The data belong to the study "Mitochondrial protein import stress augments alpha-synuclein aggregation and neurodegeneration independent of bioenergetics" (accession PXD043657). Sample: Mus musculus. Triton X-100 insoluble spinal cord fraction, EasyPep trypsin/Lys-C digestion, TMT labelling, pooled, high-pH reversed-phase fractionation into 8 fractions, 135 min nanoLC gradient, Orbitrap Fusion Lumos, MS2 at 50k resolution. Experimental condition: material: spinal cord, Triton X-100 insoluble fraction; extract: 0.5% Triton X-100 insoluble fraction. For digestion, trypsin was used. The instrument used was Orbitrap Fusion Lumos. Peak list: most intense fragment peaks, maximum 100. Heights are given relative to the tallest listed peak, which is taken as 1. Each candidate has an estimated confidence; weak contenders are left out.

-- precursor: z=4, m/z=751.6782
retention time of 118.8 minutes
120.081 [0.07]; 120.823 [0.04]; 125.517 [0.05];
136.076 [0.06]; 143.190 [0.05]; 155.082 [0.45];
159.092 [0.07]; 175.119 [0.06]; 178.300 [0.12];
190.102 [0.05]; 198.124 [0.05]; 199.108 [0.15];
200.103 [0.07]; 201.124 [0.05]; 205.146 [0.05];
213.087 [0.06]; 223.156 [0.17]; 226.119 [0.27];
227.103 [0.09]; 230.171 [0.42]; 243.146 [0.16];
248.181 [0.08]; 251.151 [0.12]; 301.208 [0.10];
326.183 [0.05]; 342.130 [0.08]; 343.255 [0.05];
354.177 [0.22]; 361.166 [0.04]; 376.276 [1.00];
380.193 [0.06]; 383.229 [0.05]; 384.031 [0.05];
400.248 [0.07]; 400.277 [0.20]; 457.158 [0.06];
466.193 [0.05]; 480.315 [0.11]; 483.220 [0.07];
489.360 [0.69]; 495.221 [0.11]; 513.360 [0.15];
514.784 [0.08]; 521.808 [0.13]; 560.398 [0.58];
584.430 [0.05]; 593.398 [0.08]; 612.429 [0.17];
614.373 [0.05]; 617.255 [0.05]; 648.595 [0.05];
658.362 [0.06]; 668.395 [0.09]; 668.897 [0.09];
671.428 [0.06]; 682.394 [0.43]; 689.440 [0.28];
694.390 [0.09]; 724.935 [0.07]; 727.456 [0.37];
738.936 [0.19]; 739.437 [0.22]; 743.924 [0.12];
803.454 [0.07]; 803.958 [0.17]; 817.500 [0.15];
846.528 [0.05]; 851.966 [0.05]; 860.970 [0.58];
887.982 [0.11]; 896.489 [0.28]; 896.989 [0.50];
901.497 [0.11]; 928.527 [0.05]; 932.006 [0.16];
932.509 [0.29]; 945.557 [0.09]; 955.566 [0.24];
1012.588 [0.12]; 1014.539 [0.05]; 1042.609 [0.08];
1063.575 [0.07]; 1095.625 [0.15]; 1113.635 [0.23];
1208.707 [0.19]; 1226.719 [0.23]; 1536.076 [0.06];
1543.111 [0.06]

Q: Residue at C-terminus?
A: It is lysine (K).

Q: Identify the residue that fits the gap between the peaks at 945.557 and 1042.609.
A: With a residue mass of 97.053, proline (P) matches the gap of 97.052.

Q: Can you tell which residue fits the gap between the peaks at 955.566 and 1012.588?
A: Here the gap is 57.022, a match for glycine (G) with its residue mass of 57.021.

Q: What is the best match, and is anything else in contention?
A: (tmt)-AVLVDLN(deam)GTLHIEDAAVPGAQEALK(tmt)
Reliability: 98%

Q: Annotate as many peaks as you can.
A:
  376.276 y1
  489.360 y2
  560.398 y3
  860.970 b14^2+
  896.989 b15^2+ M+1
  155.082 internal PG
  682.394 b11^2+
  230.171 tag ion
  727.456 b5
  932.509 b16^2+ M+1
  689.440 y4
  896.489 b15^2+
  226.119 internal PGA
  955.566 b7
  1113.635 b9
  1226.719 b10
  739.437 b12^2+ M+1
  354.177 internal PGAQ
  400.277 b2
  738.936 b12^2+
  1208.707 b10-18
  612.429 b4
  223.156 internal LH-28
  932.006 b16^2+
  1095.625 b9-18
  513.360 b3
  817.500 y5
  521.808 y8^2+
  251.151 internal LH
  1012.588 b8
  887.982 b15-17^2+
  495.221 internal HIED
  301.208 b1
  945.557 y7
  1042.609 y8
  400.248 y5-18^2+
  803.454 b13^2+
  200.103 internal AQ
  483.220 internal PGAQE
  380.193 internal HIE
  671.428 y4-18
  851.966 b14-18^2+
  928.527 y7-17
  584.430 a4

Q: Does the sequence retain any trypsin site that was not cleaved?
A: No.

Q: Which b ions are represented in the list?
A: b1, b2, b3, b4, b5, b7, b8, b9, b10, b11, b12, b13, b14, b15 and b16.

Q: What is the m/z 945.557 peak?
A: At m/z 945.557: y7, corresponding to the last 7 residues (GAQEALK), charge 1+.